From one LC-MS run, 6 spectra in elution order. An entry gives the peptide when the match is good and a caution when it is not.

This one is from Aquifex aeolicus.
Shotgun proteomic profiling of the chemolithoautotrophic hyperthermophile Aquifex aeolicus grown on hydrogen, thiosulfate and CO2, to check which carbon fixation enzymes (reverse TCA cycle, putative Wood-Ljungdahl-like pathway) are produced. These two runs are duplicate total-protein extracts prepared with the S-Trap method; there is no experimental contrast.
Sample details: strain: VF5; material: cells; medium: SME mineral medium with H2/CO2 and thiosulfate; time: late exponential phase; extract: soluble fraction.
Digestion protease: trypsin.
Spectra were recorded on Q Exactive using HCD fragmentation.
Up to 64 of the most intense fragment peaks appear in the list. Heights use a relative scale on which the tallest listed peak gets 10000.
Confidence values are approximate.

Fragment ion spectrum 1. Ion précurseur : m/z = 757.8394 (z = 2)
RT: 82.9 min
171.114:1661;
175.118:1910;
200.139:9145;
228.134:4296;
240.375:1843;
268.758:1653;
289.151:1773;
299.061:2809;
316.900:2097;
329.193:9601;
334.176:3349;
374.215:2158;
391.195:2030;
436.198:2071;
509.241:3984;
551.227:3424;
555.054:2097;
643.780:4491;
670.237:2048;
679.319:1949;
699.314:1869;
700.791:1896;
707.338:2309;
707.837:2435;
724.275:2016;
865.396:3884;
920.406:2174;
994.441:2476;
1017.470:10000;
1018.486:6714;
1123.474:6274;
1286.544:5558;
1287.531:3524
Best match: NLYEEWKDC(+57.02)TR with an M+1 precursor
ID confidence: confident, 99%
Mods: carbamidomethylation on C9
Monoisotopic mass: 1512.6667 Da
Protein: Type-4 uracil-DNA glycosylase (dplF, O67598)
Precursor neutral mass: 1513.664 Da (M+1 peak)
Peak identities: 175.118 = y1; 436.198 = y3; 551.227 = y4; 679.319 = y5; 865.396 = y6; 994.441 = y7; 1123.474 = y8; 1286.544 = y9; 643.780 = y9²⁺; 228.134 = b2; 391.195 = b3; 200.139 = a2

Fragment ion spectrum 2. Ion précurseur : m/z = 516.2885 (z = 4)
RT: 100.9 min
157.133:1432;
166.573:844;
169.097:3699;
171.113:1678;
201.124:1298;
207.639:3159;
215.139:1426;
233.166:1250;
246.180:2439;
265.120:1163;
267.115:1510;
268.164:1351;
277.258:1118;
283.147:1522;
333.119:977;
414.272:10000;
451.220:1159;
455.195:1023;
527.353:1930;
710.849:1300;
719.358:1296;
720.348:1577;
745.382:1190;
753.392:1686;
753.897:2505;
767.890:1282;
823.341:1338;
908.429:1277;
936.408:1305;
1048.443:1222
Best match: FTEREC(+57.02)LKGELGIIPAVK with an M+2 precursor
ID confidence: fairly confident, 90%
Mods: carbamidomethylation on C6
Monoisotopic mass: 2059.1136 Da
Protein: Probable 2,3-bisphosphoglycerate-independent phosphoglycerate mutase (apgM, O66820)
Precursor neutral mass: 2061.125 Da (M+2 peak)
Peak identities: 246.180 = y2; 414.272 = y4; 207.639 = y4²⁺; 527.353 = y5; 823.341 = b6; 936.408 = b7; 710.849 = b12²⁺; 908.429 = a7; 268.164 = internal-PAV

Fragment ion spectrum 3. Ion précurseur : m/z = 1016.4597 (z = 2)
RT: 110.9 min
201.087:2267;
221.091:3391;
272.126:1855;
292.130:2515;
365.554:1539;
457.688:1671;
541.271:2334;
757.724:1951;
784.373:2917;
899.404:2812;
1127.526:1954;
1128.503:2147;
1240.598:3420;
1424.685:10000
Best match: GYAEADPSLDIDGWDAAHK with an M+1 precursor
ID confidence: fairly confident, 90%
Mods: none
Monoisotopic mass: 2029.9017 Da
Protein: Homoserine dehydrogenase (ENJ61_05525, A0A7C5L2Y5)
Precursor neutral mass: 2030.905 Da (M+1 peak)
Peak identities: 541.271 = y5; 784.373 = y7; 899.404 = y8; 1127.526 = y10; 1240.598 = y11; 1424.685 = y13; 221.091 = b2; 292.130 = b3; 201.087 = internal-AE; 272.126 = internal-AEA

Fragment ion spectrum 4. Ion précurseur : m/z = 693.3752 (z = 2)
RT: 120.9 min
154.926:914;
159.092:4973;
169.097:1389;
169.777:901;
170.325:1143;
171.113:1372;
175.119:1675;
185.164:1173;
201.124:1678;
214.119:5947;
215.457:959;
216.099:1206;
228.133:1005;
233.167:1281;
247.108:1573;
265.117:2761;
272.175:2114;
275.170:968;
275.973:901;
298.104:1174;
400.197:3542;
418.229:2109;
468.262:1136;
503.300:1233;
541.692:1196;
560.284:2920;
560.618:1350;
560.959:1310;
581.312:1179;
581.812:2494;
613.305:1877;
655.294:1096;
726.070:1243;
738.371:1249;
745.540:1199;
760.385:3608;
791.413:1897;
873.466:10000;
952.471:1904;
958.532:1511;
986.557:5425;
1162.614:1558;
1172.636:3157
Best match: VNWIIENVN(+0.98)GVK
ID confidence: leaning, 75%
Alternatives: other - doubtful, 25%
Precursor neutral mass: 1384.736 Da
Peak identities: 418.229 = y4; 760.385 = y7; 873.466 = y8; 986.557 = y9; 1172.636 = y10; 214.119 = b2; 400.197 = b3; 738.371 = b6-NH3; 159.092 = imm W

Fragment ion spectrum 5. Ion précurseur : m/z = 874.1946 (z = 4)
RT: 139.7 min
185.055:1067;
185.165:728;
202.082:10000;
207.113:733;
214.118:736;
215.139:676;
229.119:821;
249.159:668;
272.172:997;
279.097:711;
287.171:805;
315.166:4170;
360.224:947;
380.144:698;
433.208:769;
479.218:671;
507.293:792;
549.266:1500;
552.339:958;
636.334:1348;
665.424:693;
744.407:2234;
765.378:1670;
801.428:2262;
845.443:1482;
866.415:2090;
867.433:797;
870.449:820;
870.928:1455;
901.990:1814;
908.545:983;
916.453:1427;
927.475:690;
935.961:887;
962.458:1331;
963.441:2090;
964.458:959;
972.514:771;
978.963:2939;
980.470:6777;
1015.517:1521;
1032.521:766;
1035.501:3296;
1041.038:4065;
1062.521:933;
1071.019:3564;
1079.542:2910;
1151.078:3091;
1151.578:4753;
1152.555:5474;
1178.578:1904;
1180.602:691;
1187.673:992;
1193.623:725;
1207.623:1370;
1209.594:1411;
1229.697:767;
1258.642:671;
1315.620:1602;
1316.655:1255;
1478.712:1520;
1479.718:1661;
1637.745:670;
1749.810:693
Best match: LDLPLLKDPSHPYEALYDYGLVNTEEFNVK with an M+1 precursor
ID confidence: confident, 99%
Mods: none
Monoisotopic mass: 3491.7501 Da
Protein: Nitroreductase domain-containing protein (aq_922, O67067)
Precursor neutral mass: 3492.749 Da (M+1 peak)
Peak identities: 360.224 = y3; 507.293 = y4; 636.334 = y5; 765.378 = y6; 980.470 = y8; 1079.542 = y9; 229.119 = b2; 552.339 = b5; 665.424 = b6; 908.545 = b8; 1229.697 = b11; 845.443 = b15²⁺; 901.990 = b16²⁺; 1041.038 = b18²⁺; 1151.078 = b20²⁺; 1207.623 = b21²⁺; 962.458 = y8-H2O; 963.441 = y8-NH3; 1062.521 = y9-NH3; 1032.521 = b18-NH3²⁺; 315.166 = internal-VNT; 1151.578 = b20²⁺ isotope

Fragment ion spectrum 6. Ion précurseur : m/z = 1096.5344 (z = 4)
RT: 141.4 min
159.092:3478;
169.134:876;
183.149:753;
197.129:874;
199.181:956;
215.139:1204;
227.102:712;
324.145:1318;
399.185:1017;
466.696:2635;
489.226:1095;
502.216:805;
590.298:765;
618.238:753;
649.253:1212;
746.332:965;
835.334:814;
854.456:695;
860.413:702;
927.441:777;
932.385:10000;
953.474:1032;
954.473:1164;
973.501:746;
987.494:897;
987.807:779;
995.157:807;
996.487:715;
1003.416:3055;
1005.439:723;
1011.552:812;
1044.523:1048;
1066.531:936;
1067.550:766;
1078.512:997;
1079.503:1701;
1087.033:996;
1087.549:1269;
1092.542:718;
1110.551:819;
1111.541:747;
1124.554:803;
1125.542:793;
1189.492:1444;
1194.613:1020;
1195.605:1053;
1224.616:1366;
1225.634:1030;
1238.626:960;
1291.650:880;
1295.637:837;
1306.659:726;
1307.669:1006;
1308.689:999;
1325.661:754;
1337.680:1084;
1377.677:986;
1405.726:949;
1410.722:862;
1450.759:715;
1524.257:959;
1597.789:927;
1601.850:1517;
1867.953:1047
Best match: AGRVIELNEQNWE(+57.02)QEVLQSDKPVLVDFWAPWC(+57.02)GPC(+57.02)R
ID confidence: doubtful, 15%
Alternatives: AGRVIELNEQNWEQE(+57.02)VLQSDKPVLVDFWAPWC(+57.02)GPC(+57.02)R - doubtful, 15%; other - leaning, 70%
Positional isomers that this scan does not fully resolve.
Precursor neutral mass: 4382.108 Da
Peak identities, assuming the first: 489.226 = y4; 649.253 = y5; 835.334 = y6; 932.385 = y7; 466.696 = y7²⁺; 1003.416 = y8; 502.216 = y8²⁺; 1189.492 = y9; 1224.616 = b11; 1410.722 = b12; 927.441 = b15²⁺; 1524.257 = b26²⁺; 1597.789 = b27²⁺; 1867.953 = b31²⁺; 169.134 = internal-PV-CO; 197.129 = internal-PV; 159.092 = imm W